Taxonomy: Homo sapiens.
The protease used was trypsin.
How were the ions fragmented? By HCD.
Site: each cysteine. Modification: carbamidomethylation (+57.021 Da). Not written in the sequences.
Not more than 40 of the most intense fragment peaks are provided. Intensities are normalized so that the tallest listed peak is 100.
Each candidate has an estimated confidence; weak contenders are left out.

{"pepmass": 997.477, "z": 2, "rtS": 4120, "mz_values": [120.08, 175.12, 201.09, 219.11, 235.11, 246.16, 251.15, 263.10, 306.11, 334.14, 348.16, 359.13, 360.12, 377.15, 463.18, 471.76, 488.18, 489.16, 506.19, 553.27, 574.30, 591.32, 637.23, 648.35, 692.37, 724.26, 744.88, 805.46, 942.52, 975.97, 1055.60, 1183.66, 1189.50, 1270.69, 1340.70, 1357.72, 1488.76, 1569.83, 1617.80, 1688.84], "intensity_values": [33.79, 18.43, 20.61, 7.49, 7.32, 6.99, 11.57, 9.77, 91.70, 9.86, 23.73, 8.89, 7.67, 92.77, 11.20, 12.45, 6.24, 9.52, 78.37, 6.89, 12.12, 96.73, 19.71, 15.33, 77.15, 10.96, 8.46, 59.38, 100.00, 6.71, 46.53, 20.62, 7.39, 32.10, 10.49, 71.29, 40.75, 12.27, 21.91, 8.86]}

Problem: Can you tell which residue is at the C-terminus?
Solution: Arginine (R).

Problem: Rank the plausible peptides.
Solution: (+43.01)-DFAEMSSQLHLTPFTAR
Reliability: confident, 99%

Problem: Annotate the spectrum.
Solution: 175.12 y1, 246.16 y2, 591.32 y5, 692.37 y6, 805.46 y7, 942.52 y8, 471.76 y8(2+), 1055.60 y9, 1183.66 y10, 1270.69 y11, 1357.72 y12, 1488.76 y13, 744.88 y13(2+), 1617.80 y14, 1688.84 y15, 306.11 b2, 377.15 b3, 506.19 b4, 637.23 b5, 724.26 b6, 1189.50 b10, 574.30 y5-17, 1340.70 y12-17, 359.13 b3-18, 488.18 b4-18, 201.09 int AE, 219.11 int FA, 251.15 int LH, 348.16 int FAE, 120.08 imm. F

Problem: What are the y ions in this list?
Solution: y1, y2, y5, y6, y7, y8, y9, y10, y11, y12, y13, y14 and y15.

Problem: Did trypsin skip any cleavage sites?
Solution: Missed sites: 0.